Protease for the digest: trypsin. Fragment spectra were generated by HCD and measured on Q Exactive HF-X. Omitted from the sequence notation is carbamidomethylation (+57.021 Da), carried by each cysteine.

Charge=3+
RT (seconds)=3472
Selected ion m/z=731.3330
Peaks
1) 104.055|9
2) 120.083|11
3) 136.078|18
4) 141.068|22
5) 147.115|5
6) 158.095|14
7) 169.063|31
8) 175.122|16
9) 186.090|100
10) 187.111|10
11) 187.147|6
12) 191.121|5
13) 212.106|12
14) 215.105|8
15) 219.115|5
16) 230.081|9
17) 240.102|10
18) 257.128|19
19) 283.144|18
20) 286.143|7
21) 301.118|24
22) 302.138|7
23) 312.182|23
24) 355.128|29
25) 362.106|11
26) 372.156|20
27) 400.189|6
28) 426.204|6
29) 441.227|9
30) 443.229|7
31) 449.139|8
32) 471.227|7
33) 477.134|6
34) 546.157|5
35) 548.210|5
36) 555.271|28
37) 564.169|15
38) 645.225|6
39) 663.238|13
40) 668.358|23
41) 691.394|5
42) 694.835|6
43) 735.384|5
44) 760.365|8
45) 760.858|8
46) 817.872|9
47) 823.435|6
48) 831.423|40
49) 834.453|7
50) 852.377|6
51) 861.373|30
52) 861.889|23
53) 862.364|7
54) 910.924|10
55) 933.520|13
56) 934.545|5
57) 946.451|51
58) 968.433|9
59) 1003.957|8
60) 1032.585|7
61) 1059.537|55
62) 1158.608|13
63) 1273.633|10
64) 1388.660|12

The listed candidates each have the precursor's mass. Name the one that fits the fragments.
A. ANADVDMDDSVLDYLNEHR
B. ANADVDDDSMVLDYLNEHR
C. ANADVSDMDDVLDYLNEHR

Option C. Tally of matched b and y ions: 17 for A, 17 for B and 20 for C.

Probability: 0.99
Identified fragments:
| m/z | ion |
|---|---|
| 175.122 | y1 +R |
| 312.182 | y2 +H |
| 441.227 | y3 +E |
| 555.271 | y4 +N |
| 668.358 | y5 +L |
| 831.423 | y6 +Y |
| 946.451 | y7 +D |
| 1059.537 | y8 +L |
| 1158.608 | y9 +V |
| 1273.633 | y10 +D |
| 1388.660 | y11 +D |
| 694.835 | y11++ |
| 817.872 | y13++ +DM |
| 910.924 | y15++ +VS |
| 968.433 | y16++ +D |
| 1003.957 | y17++ +A |
| 186.090 | b2 +AN |
| 257.128 | b3 +A |
| 372.156 | b4 +D |
| 471.227 | b5 +V |
| 852.377 | y14-H2O++ |
| 169.063 | b2-NH3 |
| 240.102 | b3-NH3 |
| 355.128 | b4-NH3 |
| 158.095 | a2 |
| 443.229 | a5 |
| 187.111 | int(VS) |
| 215.105 | int(DV) |
| 286.143 | int(ADV) |
| 301.118 | int(NAD) |
| 302.138 | int(DVS) |
| 362.106 | int(DMD) |
| 400.189 | int(NADV) |
| 449.139 | int(SDMD) |
| 477.134 | int(DMDD) |
| 104.055 | M immonium |
| 136.078 | Y immonium |